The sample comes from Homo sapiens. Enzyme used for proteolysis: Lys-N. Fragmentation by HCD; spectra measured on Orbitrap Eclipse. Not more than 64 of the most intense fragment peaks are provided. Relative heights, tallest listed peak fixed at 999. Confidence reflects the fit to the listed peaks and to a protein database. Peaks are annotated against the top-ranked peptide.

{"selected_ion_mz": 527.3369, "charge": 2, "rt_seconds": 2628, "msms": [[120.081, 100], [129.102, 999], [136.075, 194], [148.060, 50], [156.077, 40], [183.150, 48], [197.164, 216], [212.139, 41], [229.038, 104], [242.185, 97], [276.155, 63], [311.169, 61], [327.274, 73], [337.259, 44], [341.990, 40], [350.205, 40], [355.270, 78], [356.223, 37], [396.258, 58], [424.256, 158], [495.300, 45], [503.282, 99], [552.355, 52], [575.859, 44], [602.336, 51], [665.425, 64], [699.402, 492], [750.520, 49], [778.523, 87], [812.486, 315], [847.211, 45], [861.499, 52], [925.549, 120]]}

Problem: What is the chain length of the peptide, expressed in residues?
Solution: Residue count: 10.

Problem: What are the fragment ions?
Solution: 148.06 y1 | 242.19 b2 | 276.16 y2 | 311.17 internal PVGG | 327.27 a3 | 337.26 b3-H2O | 350.21 y7++ | 355.27 b3 | 424.26 internal PVGGI | 503.28 y5 | 665.43 b7 | 699.40 y7 | 750.52 a8 | 778.52 b8 | 812.49 y8

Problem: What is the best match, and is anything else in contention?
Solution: KILPVGGIKE 99%

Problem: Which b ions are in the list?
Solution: b2, b3, b7 and b8.